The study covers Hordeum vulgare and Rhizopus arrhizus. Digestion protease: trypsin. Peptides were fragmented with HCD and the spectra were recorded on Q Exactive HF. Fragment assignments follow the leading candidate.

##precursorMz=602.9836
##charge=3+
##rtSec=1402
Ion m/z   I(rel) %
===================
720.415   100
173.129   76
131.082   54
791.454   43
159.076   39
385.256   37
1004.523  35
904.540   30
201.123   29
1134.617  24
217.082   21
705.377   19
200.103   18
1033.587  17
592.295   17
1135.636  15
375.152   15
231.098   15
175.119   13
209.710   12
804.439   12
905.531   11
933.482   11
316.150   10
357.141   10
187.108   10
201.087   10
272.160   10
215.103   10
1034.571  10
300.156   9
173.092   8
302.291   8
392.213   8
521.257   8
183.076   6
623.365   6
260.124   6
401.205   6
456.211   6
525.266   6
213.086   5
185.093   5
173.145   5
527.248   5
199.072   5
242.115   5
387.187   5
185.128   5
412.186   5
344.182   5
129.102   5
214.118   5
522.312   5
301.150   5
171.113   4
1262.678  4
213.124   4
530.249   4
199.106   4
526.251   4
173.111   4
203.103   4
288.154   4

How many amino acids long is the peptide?
A total of 17 residues.

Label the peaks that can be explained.
175.119	y1
385.256	y3
522.312	y4
623.365	y5
720.415	y6
791.454	y7
904.540	y8
1033.587	y9
1134.617	y10
1262.678	y11
159.076	b2
260.124	b3
375.152	b4
242.115	b3-H2O
357.141	b4-H2O
456.211	b5-H2O
527.248	b6-H2O
131.082	a2
171.113	internal-VA
173.092	internal-AT
185.128	internal-LA
187.108	internal-DV-CO
199.072	internal-TD-H2O
200.103	internal-AQ
203.103	internal-TE-CO
213.086	internal-TE-H2O
215.103	internal-DV
217.082	internal-TD
231.098	internal-TE
301.150	internal-AQT
316.150	internal-TDV
344.182	internal-TEL
387.187	internal-ATDV

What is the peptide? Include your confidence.
SATDVAQTELAPTHPIR - 99%

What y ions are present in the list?
y1, y3, y4, y5, y6, y7, y8, y9, y10 and y11.

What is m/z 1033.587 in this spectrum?
m/z 1033.587: y9, the last 9 residues (ELAPTHPIR), charge 1+.

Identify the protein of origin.
14-3-3 domain-containing protein (G6F51_005678, A0A9P7CBW0, Rhizopus oryzae), residues 155 to 171 (shared; other genes: 3).

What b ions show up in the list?
b2, b3 and b4.